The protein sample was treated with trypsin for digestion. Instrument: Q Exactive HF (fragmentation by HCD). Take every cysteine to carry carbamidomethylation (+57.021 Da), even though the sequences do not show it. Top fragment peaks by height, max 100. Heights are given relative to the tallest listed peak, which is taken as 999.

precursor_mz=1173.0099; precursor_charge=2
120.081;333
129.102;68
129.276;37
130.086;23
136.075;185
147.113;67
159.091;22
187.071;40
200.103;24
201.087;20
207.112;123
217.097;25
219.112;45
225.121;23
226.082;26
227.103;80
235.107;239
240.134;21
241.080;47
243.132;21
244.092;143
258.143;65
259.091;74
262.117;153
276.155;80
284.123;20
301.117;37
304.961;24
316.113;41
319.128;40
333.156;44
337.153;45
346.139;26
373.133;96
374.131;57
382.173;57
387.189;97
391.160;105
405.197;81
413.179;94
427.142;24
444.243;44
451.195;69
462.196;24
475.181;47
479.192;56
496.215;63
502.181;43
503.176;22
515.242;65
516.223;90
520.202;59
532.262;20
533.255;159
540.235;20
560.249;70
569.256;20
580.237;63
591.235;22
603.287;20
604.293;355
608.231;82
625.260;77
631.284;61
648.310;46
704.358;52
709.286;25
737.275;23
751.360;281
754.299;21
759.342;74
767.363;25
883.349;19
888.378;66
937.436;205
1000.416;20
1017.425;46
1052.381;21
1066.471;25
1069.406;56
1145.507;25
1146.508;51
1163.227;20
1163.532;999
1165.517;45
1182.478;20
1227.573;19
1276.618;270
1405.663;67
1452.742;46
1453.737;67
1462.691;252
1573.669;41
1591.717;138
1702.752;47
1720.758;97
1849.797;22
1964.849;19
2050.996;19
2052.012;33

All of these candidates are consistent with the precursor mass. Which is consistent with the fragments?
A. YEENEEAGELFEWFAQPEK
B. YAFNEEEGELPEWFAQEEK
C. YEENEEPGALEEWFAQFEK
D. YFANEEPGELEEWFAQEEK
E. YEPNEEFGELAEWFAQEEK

Answer: B (YAFNEEEGELPEWFAQEEK). b and y ions matched: 2 for A, 23 for B, 2 for C, 15 for D and 9 for E.

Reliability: firm, 99%
Ion assignments: 120.08 immonium F, 129.10 y_1-H2O, 130.09 y_1-NH3, 136.08 immonium Y, 147.11 y_1, 159.09 immonium W, 187.07 EG internal, 200.10 AQ internal, 207.11 a_2, 217.10 b_2-H2O, 219.11 AF internal, 225.12 EL-H2O internal, 226.08 NE-H2O internal, 227.10 PE internal, 235.11 b_2, 241.08 EE-H2O internal, 243.13 EL internal, 244.09 NE internal, 258.14 y_2-H2O, 259.09 EE internal, 262.12 FN internal, 276.16 y_2, 316.11 EEG internal, 333.16 AFN internal, 373.13 NEE internal, 382.17 b_3, 387.19 y_3-H2O, 391.16 FNE internal, 405.20 y_3, 413.18 PEW internal, 462.20 AFNE internal, 479.19 b_4-NH3, 496.22 b_4, 515.24 y_4-H2O, 516.22 y_4-NH3, 520.20 FNEE internal, 533.26 y_4, 560.25 PEWF internal, 604.29 y_5, 608.23 b_5-NH3, 625.26 b_5, 631.28 PEWFA internal, 737.28 b_6-NH3, 751.36 y_6, 754.30 b_6, 759.34 PEWFAQ internal, 883.35 b_7, 937.44 y_7, 1052.38 b_9-NH3, 1066.47 y_8, 1069.41 b_9, 1145.51 y_9-H2O, 1146.51 y_9-NH3, 1163.53 y_9, 1182.48 b_10, 1276.62 y_10, 1405.66 y_11, 1462.69 y_12, 1591.72 y_13, 1702.75 y_14-H2O, 1720.76 y_14, 1849.80 y_15